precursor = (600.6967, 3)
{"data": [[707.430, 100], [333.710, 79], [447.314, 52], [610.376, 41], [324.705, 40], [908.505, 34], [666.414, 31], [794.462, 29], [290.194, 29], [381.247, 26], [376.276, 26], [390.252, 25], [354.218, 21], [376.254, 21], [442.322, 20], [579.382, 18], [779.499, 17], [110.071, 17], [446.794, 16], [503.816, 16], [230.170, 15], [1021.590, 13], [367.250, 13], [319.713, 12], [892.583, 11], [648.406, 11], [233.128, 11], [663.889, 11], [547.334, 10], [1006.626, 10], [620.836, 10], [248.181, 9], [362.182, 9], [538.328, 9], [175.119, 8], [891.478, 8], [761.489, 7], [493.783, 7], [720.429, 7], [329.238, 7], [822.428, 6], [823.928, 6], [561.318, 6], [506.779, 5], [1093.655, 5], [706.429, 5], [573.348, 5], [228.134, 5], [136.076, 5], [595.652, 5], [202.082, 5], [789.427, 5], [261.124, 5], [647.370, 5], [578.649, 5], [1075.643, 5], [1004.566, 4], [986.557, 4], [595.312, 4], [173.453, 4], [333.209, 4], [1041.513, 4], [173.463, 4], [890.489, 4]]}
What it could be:
1. (tmt)-VIHSILNSPYAK(tmt) (prob. 0.99)
PTMs: a TMT 6/10/11-plex tag on the N-terminus and a TMT 6/10/11-plex tag on K12; Theoretical neutral mass: 1799.0711 Da; Bond coverage: 11 of 11
Peak assignments:
y1	376.276
y2	447.314
y3	610.376
y4	707.430
y4²⁺	354.218
y5	794.462
y6	908.505
y7	1021.590
b1	329.238
b2	442.322
b3	579.382
b3²⁺	290.194
b4	666.414
b4²⁺	333.710
b5	779.499
b5²⁺	390.252
b6	892.583
b6²⁺	446.794
b7	1006.626
b7²⁺	503.816
b8	1093.655
b8²⁺	547.334
y6-H2O	890.489
y6-NH3	891.478
y7-NH3	1004.566
b4-H2O	648.406
b4-H2O²⁺	324.705
b5-H2O	761.489
b5-H2O²⁺	381.247
b8-H2O	1075.643
b8-H2O²⁺	538.328
int(NS)	202.082
int(LN)	228.134
int(PY-CO)	233.128
int(PY)	261.124
Imm-H	110.071
Imm-Y	136.076
cleaved tag	230.170

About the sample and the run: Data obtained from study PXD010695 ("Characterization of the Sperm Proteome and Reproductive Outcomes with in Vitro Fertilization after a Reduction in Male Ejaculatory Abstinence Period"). The sample analysed here came from Homo sapiens. Sample conditions: material: sperm from semen; clinical group: normal. The protease here was trypsin. The spectra come from Orbitrap Fusion, and fragmentation was by HCD.